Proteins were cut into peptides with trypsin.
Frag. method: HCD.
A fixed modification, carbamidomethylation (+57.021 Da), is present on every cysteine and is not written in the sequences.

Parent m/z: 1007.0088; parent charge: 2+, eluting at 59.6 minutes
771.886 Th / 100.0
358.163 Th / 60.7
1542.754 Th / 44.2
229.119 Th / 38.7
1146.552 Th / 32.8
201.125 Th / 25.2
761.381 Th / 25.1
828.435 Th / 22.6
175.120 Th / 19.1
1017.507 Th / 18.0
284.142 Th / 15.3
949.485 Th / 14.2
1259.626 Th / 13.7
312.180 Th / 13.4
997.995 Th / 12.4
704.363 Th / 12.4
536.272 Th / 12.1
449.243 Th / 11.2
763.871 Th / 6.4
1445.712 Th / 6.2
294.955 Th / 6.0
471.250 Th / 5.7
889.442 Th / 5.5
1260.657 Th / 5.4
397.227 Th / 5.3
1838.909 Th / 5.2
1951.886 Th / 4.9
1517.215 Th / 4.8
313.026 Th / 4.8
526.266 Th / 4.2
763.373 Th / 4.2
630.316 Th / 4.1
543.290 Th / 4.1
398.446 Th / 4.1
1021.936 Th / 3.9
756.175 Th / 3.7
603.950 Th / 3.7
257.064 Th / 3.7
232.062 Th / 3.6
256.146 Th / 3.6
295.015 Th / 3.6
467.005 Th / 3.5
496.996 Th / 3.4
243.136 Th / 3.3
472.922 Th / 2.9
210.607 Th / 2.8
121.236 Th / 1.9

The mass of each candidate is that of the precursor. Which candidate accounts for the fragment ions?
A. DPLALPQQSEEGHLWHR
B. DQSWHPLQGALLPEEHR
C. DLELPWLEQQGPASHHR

Answer: C
Matching the b and y ions to the spectrum gives 4 for A, 4 for B and 20 for C.

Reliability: secure, 99%
Matched peaks:
y13^2+: 771.89
b3: 358.16
y13: 1542.75
b2: 229.12
y10: 1146.55
a2: 201.13
y7: 761.38
y14^2+: 828.44
y1: 175.12
y9: 1017.51
int. PW: 284.14
y16^2+: 949.49
y11: 1259.63
y2: 312.18
prec-18^2+: 998.00
y6: 704.36
y4: 536.27
y3: 449.24
y13-17^2+ M+1: 763.87
y12: 1445.71
b4: 471.25
y8: 889.44
int. LPW: 397.23
b16: 1838.91
int. ELPW: 526.27
y13-17^2+: 763.37
y11^2+: 630.32
int. PW-28: 256.15
int. LE: 243.14